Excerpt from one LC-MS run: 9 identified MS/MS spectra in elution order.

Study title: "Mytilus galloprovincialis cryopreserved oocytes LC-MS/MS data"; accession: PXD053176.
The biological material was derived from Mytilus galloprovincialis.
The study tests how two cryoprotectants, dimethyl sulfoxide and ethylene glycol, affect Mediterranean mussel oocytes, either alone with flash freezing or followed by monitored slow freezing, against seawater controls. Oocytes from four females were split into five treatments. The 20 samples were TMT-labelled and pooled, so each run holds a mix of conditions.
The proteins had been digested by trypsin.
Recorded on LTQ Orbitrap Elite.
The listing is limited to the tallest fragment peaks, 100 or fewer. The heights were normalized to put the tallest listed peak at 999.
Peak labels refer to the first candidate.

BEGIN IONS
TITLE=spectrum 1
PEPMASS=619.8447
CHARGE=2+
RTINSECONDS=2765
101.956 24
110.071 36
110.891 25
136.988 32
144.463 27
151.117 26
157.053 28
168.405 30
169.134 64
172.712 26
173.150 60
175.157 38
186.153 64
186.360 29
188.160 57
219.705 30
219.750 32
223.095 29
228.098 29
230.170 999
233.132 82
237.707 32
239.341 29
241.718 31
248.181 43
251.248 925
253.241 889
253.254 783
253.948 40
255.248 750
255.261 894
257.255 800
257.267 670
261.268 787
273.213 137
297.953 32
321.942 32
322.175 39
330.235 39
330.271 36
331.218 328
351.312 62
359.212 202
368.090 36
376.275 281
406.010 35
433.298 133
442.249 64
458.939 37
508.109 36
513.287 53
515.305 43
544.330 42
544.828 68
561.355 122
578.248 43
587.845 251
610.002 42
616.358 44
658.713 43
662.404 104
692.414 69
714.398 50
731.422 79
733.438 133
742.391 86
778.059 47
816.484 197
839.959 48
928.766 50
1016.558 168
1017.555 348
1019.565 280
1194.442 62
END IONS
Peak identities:
m/z 230.170: whole tag
m/z 331.218: a_1
m/z 359.212: b_1
m/z 376.275: y_1
m/z 433.298: y_2
m/z 442.249: b_2-64
m/z 513.287: b_3-64
m/z 544.330: y_3-17
m/z 561.355: y_3
m/z 587.845: p-64^2
m/z 662.404: y_4
m/z 733.438: y_5
m/z 742.391: b_5-64
Possible peptides:
#1 [TMT6plex]-EM[Oxidation]ATQGK[TMT6plex]	90%
Bond coverage: 6 of 6 | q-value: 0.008

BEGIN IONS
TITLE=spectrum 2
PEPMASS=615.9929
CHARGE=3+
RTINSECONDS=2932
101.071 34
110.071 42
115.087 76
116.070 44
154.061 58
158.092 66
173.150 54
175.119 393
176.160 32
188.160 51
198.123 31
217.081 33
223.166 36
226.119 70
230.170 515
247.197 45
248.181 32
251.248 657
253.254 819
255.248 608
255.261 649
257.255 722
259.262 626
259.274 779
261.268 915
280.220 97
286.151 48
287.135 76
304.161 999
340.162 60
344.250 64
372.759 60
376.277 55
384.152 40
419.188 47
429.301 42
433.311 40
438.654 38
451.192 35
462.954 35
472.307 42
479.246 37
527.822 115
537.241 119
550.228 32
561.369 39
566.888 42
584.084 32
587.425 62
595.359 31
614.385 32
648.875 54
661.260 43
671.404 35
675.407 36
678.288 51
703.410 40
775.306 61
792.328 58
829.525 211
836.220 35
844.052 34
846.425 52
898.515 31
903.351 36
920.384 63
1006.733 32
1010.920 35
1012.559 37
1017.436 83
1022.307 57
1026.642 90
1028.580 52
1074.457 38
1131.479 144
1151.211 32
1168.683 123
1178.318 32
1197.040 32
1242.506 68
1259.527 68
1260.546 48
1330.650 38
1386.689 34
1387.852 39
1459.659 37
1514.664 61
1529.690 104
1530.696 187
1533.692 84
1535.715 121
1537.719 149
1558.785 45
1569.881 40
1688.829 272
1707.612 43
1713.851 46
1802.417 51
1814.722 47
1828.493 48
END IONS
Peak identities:
m/z 101.071: Imm-Q
m/z 158.092: y_1-17
m/z 175.119: y_1
m/z 230.170: whole tag
m/z 286.151: y_2-18
m/z 287.135: y_2-17
m/z 304.161: y_2
m/z 340.162: internal-PQN
m/z 419.188: y_3
m/z 527.822: b_6^2
m/z 550.228: y_4
m/z 587.425: b_1
m/z 648.875: b_8^2
m/z 661.260: y_5-17
m/z 678.288: y_5
m/z 775.306: y_6-17
m/z 792.328: y_6
m/z 829.525: b_4
m/z 903.351: y_7-17
m/z 920.384: y_7
m/z 1017.436: y_8
m/z 1074.457: y_9
m/z 1131.479: y_10
m/z 1168.683: b_7
m/z 1242.506: y_11-17
m/z 1259.527: y_11
Possible peptides:
#1 [TMT6plex]-K[TMT6plex]QGGPQNQMDER	99%
Bond coverage: 11 of 11 | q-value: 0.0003 | Species: Mytilus galloprovincialis

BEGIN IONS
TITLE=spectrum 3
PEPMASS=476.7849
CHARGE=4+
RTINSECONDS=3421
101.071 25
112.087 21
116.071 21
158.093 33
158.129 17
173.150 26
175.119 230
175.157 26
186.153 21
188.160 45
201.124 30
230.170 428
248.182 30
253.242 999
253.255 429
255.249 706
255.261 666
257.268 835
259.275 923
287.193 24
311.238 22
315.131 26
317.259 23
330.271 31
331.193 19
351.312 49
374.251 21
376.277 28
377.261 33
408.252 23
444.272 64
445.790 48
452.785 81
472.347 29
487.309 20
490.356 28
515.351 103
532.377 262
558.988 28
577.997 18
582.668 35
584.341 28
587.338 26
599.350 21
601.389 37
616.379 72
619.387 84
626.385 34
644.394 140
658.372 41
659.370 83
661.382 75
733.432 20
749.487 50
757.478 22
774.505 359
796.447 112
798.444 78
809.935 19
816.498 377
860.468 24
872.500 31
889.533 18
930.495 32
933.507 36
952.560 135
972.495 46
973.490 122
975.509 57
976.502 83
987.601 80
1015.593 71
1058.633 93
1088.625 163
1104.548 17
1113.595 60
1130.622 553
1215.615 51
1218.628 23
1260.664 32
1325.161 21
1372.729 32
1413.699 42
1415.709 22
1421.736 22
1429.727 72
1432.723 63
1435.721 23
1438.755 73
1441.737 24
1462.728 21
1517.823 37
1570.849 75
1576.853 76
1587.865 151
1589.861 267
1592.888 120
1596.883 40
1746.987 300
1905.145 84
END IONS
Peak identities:
m/z 101.071: Imm-Q
m/z 112.087: Imm-R-17
m/z 158.093: y_1-17
m/z 175.119: y_1
m/z 230.170: whole tag
m/z 287.193: b_1
m/z 315.131: internal-DAQ
m/z 444.272: b_5^2
m/z 515.351: y_2-17
m/z 532.377: y_2
m/z 644.394: y_3-17
m/z 757.478: y_4-17
m/z 774.505: y_4
m/z 816.498: b_4
m/z 872.500: y_5-17
m/z 889.533: y_5
m/z 952.560: p^2
m/z 987.601: a_6
m/z 1015.593: b_6
m/z 1088.625: y_7
m/z 1113.595: b_7-17
m/z 1130.622: b_7
m/z 1260.664: y_9
Possible peptides:
#1 [TMT6plex]-GK[TMT6plex]GDAQDIEK[TMT6plex]R	99%
Bond coverage: 8 of 10 | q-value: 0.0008 | Species: Mytilus galloprovincialis

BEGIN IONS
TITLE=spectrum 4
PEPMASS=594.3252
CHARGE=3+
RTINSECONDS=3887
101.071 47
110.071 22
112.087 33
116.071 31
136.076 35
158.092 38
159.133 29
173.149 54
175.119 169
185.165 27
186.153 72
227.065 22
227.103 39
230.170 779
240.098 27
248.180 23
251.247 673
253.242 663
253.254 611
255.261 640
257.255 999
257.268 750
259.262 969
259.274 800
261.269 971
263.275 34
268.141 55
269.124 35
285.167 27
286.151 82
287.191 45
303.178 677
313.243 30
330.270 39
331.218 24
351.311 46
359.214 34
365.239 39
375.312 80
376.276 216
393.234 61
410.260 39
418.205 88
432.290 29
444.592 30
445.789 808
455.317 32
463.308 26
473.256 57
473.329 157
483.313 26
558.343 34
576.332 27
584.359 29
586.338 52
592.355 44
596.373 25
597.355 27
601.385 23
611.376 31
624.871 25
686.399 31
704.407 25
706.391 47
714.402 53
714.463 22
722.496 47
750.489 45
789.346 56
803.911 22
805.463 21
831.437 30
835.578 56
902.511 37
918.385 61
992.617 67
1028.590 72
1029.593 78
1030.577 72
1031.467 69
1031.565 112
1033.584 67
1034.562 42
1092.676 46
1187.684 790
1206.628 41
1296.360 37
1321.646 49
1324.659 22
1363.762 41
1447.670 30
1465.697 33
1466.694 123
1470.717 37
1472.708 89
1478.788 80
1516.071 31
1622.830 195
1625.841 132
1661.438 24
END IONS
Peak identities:
m/z 101.071: Imm-Q
m/z 112.087: Imm-R-17
m/z 136.076: Imm-Y
m/z 158.092: y_1-17
m/z 175.119: y_1
m/z 230.170: whole tag
m/z 285.167: y_2-18
m/z 286.151: y_2-17
m/z 303.178: y_2
m/z 365.239: a_1
m/z 393.234: b_1
m/z 418.205: y_3
m/z 432.290: b_3^2
m/z 624.871: b_6^2
m/z 722.496: a_2
m/z 750.489: b_2
m/z 789.346: y_6
m/z 835.578: a_3
m/z 918.385: y_7
m/z 992.617: b_4
m/z 1031.467: y_8
m/z 1363.762: b_7
m/z 1478.788: b_8
Possible peptides:
#1 [TMT6plex]-YK[TMT6plex]LEQQDDQR	90%
Bond coverage: 8 of 9 | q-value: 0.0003

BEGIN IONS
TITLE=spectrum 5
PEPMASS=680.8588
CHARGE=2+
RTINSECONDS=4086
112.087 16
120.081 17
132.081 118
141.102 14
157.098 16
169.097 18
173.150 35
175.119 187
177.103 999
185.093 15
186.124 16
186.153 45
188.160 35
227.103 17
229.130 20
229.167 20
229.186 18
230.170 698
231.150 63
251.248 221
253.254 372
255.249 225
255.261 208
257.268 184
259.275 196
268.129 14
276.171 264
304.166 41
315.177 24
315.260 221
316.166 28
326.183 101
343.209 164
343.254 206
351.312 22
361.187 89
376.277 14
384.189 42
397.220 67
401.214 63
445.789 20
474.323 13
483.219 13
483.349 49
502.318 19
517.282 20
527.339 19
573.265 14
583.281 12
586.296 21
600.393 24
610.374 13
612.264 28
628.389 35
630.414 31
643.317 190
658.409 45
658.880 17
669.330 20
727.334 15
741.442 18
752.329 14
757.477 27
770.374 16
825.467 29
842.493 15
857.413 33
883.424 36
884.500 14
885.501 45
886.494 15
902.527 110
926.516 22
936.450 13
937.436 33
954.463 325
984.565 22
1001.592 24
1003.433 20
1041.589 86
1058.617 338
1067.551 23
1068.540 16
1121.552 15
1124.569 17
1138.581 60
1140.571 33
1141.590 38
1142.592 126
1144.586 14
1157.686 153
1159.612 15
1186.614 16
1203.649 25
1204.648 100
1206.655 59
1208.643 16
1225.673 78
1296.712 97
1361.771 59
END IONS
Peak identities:
m/z 112.087: Imm-R-17
m/z 175.119: y_1
m/z 229.130: y_2-17
m/z 230.170: whole tag
m/z 315.260: a_1
m/z 326.183: y_3-17
m/z 343.209: y_3
m/z 343.254: b_1
m/z 527.339: b_3
m/z 586.296: y_5
m/z 600.393: a_4
m/z 610.374: b_4-18
m/z 628.389: b_4
m/z 669.330: y_6-64
m/z 825.467: b_6-64
m/z 857.413: y_8-64
m/z 954.463: y_9-64
Possible peptides:
#1 [TMT6plex]-LPSTM[Oxidation]NEPAR	90%
Bond coverage: 6 of 9 | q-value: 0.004 | Species: Mytilus galloprovincialis

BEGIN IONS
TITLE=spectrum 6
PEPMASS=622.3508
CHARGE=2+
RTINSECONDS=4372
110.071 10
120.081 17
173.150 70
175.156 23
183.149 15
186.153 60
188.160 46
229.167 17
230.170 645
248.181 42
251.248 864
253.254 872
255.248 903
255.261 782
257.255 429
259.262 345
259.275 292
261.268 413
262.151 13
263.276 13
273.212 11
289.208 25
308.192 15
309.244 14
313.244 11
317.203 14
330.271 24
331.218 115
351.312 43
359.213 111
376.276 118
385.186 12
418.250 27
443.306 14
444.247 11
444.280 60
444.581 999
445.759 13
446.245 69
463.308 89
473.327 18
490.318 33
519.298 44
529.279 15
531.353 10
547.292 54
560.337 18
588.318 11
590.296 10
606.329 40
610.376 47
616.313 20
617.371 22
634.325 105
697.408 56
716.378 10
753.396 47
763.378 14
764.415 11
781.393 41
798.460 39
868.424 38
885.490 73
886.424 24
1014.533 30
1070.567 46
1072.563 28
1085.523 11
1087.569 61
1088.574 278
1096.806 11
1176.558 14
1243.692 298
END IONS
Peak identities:
m/z 120.081: Imm-F
m/z 230.170: whole tag
m/z 317.203: a_1
m/z 376.276: y_1
m/z 418.250: a_2
m/z 446.245: b_2
m/z 463.308: y_2
m/z 519.298: a_3
m/z 529.279: b_3-18
m/z 547.292: b_3
m/z 606.329: a_4
m/z 610.376: y_3
m/z 616.313: b_4-18
m/z 634.325: b_4
m/z 697.408: y_4
m/z 753.396: a_5
m/z 763.378: b_5-18
m/z 781.393: b_5
m/z 798.460: y_5
m/z 868.424: b_6
m/z 1243.692: p
Possible peptides:
#1 [TMT6plex]-DTTSFSK[TMT6plex]	85%
Bond coverage: 5 of 6 | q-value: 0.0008 | Species: Mytilus galloprovincialis

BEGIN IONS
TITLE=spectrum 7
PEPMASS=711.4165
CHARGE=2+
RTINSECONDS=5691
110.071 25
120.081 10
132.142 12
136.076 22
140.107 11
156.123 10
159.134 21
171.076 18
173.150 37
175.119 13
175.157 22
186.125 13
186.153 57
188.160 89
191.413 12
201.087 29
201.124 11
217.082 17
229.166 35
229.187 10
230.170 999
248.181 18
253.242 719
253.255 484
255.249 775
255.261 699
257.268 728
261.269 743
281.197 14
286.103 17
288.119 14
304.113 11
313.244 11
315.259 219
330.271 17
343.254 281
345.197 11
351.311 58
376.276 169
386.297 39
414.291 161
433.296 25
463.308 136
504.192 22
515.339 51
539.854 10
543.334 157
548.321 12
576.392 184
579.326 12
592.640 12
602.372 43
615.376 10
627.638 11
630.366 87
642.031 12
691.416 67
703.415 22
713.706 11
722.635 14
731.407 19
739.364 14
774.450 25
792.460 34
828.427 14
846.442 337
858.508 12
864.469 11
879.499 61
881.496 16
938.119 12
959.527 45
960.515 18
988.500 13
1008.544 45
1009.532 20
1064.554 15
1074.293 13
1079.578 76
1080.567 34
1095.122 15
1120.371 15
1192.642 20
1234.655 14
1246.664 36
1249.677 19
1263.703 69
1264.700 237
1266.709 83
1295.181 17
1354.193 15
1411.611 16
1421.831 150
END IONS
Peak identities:
m/z 230.170: whole tag
m/z 286.103: internal-STD-18
m/z 288.119: internal-AES
m/z 304.113: internal-STD
m/z 315.259: a_1
m/z 343.254: b_1
m/z 376.276: y_1
m/z 386.297: a_2
m/z 414.291: b_2
m/z 463.308: y_2
m/z 515.339: a_3
m/z 543.334: b_3
m/z 576.392: y_3
m/z 602.372: a_4
m/z 630.366: b_4
m/z 691.416: y_4
m/z 703.415: a_5
m/z 731.407: b_5
m/z 774.450: y_5-18
m/z 792.460: y_5
m/z 828.427: b_6-18
m/z 846.442: b_6
m/z 879.499: y_6
m/z 959.527: b_7
m/z 1008.544: y_7
m/z 1079.578: y_8
m/z 1421.831: p
Possible peptides:
#1 [TMT6plex]-LAESTDLSK[TMT6plex]	99%
Bond coverage: 8 of 8 | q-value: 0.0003 | Species: Mytilus galloprovincialis

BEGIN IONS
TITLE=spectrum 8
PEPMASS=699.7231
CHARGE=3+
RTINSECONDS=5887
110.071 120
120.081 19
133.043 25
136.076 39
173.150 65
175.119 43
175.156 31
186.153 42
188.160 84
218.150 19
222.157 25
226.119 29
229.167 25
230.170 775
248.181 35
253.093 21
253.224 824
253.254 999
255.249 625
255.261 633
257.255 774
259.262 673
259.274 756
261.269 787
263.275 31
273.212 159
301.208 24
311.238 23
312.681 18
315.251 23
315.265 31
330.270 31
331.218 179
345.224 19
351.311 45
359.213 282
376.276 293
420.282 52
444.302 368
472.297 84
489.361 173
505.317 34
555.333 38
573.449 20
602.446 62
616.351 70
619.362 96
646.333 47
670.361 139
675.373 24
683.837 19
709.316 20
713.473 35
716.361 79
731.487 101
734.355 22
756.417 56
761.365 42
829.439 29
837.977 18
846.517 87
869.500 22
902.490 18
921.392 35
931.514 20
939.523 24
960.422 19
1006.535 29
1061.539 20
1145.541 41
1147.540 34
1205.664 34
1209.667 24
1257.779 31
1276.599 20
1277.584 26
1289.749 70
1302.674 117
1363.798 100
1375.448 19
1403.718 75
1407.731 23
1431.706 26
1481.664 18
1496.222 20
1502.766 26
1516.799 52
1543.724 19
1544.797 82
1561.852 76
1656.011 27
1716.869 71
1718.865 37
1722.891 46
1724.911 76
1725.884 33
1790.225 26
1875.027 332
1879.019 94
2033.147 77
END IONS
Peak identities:
m/z 133.043: Imm-C(cam)
m/z 230.170: whole tag
m/z 331.218: a_1
m/z 359.213: b_1
m/z 376.276: y_1
m/z 444.302: a_2
m/z 472.297: b_2
m/z 489.361: y_2
m/z 555.333: b_3-64
m/z 602.446: y_3
m/z 670.361: b_4-64
m/z 683.837: b_7^2
m/z 713.473: y_4-18
m/z 716.361: b_4-18
m/z 731.487: y_4
m/z 734.355: b_4
m/z 846.517: y_5
m/z 1006.535: y_6
m/z 1302.674: b_7-64
m/z 1363.798: y_7
m/z 1544.797: b_9-64
Possible peptides:
#1 [TMT6plex]-EIM[Oxidation]DK[TMT6plex]C[Carbamidomethyl]DEIIK[TMT6plex]	99%
Bond coverage: 9 of 10 | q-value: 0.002

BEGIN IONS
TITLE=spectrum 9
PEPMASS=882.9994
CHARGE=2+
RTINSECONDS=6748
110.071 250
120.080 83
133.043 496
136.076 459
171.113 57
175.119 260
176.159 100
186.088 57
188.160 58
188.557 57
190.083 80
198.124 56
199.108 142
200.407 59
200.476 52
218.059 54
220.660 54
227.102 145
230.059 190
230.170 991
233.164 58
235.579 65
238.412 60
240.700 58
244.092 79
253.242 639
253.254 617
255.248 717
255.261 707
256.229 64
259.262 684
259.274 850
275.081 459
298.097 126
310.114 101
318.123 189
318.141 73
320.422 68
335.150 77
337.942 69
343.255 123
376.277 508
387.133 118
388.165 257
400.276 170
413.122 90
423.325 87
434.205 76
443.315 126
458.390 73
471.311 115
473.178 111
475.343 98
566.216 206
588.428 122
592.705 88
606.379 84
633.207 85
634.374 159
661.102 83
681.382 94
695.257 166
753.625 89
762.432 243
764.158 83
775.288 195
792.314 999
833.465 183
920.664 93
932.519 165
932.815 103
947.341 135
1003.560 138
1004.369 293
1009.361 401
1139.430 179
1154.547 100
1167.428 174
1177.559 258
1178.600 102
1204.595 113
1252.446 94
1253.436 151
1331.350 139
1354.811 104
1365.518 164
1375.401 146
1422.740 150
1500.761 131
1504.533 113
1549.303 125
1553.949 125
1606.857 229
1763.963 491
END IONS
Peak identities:
m/z 136.076: Imm-Y
m/z 230.170: whole tag
m/z 343.255: b_1
m/z 376.277: y_1
m/z 400.276: b_2
m/z 443.315: a_3
m/z 471.311: b_3
m/z 475.343: y_2
m/z 588.428: y_3
m/z 606.379: a_4
m/z 634.374: b_4
m/z 762.432: b_5
m/z 833.465: b_6
m/z 932.519: y_7
m/z 1003.560: y_8
m/z 1177.559: b_10
m/z 1422.740: y_12
Possible peptides:
#1 [TMT6plex]-LGAYQAGGDDIVK[TMT6plex]	99%
Bond coverage: 9 of 12 | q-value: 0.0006 | Species: Mytilus galloprovincialis